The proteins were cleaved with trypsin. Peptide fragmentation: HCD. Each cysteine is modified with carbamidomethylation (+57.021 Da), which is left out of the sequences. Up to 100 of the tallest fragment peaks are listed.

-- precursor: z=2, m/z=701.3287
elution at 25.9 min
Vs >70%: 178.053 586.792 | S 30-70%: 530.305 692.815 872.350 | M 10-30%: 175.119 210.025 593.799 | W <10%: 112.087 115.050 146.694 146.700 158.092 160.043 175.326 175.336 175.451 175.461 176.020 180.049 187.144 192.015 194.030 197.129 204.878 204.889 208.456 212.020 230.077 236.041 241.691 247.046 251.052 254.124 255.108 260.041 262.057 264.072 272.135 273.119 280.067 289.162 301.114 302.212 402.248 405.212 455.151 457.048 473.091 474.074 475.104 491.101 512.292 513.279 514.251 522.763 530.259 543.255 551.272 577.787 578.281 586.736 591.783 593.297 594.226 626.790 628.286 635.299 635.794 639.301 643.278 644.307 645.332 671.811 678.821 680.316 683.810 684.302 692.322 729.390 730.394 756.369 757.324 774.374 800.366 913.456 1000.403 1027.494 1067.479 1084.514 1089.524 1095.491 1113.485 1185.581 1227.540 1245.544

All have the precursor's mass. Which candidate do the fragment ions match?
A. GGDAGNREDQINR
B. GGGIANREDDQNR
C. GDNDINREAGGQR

Select A (GGDAGNREDQINR). Counting the matched b and y ions gives 19 for A, 6 for B and 2 for C.

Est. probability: 0.99
Ion assignments:
175.119,y1
289.162,y2
402.248,y3
530.305,y4
645.332,y5
774.374,y6
522.763,y8(2+)
551.272,y9(2+)
586.792,y10(2+)
644.307,y11(2+)
115.050,b2
230.077,b3
301.114,b4
628.286,b7
757.324,b8
872.350,b9
1000.403,b10
1113.485,b11
1227.540,b12
158.092,y1-NH3
272.135,y2-NH3
512.292,y4-H2O
513.279,y4-NH3
756.369,y6-H2O
913.456,y7-NH3
1027.494,y8-NH3
514.251,y8-NH3(2+)
1084.514,y9-NH3
577.787,y10-H2O(2+)
578.281,y10-NH3(2+)
635.299,y11-H2O(2+)
635.794,y11-NH3(2+)
455.151,b6-NH3
1095.491,b11-H2O
273.119,a4
692.322,prec-H2O(2+)
692.815,prec-NH3(2+)
112.087,immonium R-NH3